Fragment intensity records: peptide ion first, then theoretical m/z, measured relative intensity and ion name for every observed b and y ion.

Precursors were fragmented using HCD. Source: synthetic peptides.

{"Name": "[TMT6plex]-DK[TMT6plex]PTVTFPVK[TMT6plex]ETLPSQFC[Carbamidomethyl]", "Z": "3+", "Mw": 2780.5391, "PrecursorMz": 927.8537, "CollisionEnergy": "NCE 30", "mz": [179.048, 326.117, 345.197, 351.731, 450.781, 454.175, 500.316, 541.208, 550.839, 624.374, 638.260, 672.900, 702.455, 722.434, 751.344, 767.910, 900.555, 901.063, 965.584, 999.624, 1016.108, 1072.650, 1100.672, 1164.693, 1228.722, 1247.740, 1302.256, 1338.693, 1443.861, 1534.814, 1681.882], "intensity": [50, 41, 14, 6, 7, 5, 15, 2, 38, 42, 59, 4, 7, 5, 6, 2, 8, 21, 24, 4, 43, 100, 5, 11, 21, 7, 6, 2, 2, 8, 2], "ion": ["y1", "y2", "b1", "b2^2", "b4^2", "y3", "b5^2", "y4", "b6^2", "b7^2", "y5", "b8^2", "b2", "b9^2", "y6", "y11^2", "b4", "b10^2", "b11^2", "b5", "b12^2", "b13^2", "b6", "b15^2", "b16^2", "b7", "b17^2", "y9", "b9", "y11", "y12"]}

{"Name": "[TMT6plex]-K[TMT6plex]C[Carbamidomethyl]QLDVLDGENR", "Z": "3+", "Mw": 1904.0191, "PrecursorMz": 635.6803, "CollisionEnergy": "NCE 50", "mz": [175.119, 289.162, 294.218, 374.233, 418.204, 438.262, 475.226, 494.804, 552.318, 587.428, 590.253, 601.852, 703.337, 715.908, 802.405, 875.517, 917.432, 1030.516, 1103.628, 1318.606], "intensity": [65, 58, 7, 10, 3, 23, 100, 7, 96, 6, 5, 5, 7, 2, 18, 5, 5, 2, 8, 2], "ion": ["y1", "y2", "b1^2", "b2^2", "y3", "b3^2", "y4", "b4^2", "b5^2", "b1", "y5", "b6^2", "y6", "b8^2", "y7", "b3", "y8", "y9", "b5", "y11"]}

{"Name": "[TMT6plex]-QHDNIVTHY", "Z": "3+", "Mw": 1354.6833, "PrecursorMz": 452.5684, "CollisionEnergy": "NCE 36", "mz": [182.081, 248.147, 305.661, 319.140, 358.229, 362.682, 419.224, 420.188, 468.759, 495.288, 519.256, 610.315, 632.340, 724.358, 746.383, 837.442, 861.410, 936.510], "intensity": [10, 21, 47, 35, 49, 100, 24, 13, 2, 19, 8, 17, 3, 25, 1, 9, 2, 3], "ion": ["y1", "b2^2", "b3^2", "y2", "b1", "b4^2", "b5^2", "y3", "b6^2", "b2", "y4", "b3", "y5", "b4", "y6", "b5", "y7", "b6"]}